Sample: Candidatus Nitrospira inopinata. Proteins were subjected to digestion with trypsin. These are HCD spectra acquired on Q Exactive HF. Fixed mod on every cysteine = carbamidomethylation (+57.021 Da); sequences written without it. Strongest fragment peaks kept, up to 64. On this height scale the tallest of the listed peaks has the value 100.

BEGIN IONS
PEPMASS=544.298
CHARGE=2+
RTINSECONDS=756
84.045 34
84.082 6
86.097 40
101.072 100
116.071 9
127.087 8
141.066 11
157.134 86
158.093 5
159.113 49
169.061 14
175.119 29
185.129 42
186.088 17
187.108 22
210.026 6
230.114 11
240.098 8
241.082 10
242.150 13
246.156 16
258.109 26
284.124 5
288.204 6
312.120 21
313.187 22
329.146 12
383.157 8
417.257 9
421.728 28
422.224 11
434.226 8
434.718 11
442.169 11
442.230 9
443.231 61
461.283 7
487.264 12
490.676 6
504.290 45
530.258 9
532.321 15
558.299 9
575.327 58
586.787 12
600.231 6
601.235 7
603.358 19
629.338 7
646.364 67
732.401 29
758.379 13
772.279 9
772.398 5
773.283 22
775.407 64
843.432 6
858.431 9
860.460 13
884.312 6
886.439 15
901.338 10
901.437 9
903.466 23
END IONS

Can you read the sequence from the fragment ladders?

Charge 2+ and m/z 544.298 put the neutral mass of the precursor at 1086.581 Da.

The y series is read from the C-terminus and starts from water plus a proton (19.018):
y1 175.119: +156.101 = R
y2 246.156: +71.037 = A
y3 417.257: +171.101 = K(+43.01)
y4 504.290: +87.033 = S
y5 575.327: +71.037 = A
y6 646.364: +71.037 = A
y7 775.407: +129.043 = E
y8 903.466: +128.059 = Q
From the last y ion up to MH+: 184.12 = possibly A + L/I

b ions read from the N-terminal end; the starting point is a proton (1.007):
b2 185.129: +184.122 = possibly A + L/I
b3 313.187: +128.058 = Q
b4 442.230: +129.043 = E

Reading, N- to C-terminus: (184.122 Da)QEAASK[+43.0058]AR (unresolved stretches are given as masses).

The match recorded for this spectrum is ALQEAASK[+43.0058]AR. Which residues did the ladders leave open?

184.122 Da is AL, whose residues add up to 184.121.
Whole peptide: calculated 1086.578 Da, measured 1086.581.

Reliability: 0.90
What each peak is: y1 at 175.119 | y2 at 246.156 | y3 at 417.257 | y4 at 504.290 | y5 at 575.327 | y6 at 646.364 | y7 at 775.407 | y8 at 903.466 | b2 at 185.129 | b3 at 313.187 | b4 at 442.230 | y1-NH3 at 158.093 | y4-NH3 at 487.264 | y5-NH3 at 558.299 | y6-NH3 at 629.338 | y7-NH3 at 758.379 | y8-NH3 at 886.439 | y8-H2O²⁺ at 443.231 | a2 at 157.134 | internal AAS at 230.114 | internal QE-H2O at 240.098 | internal LQ at 242.150 | internal QE at 258.109 | internal QEA at 329.146 | imm. E-H2O at 84.045 | imm. L/I at 86.097 | imm. Q at 101.072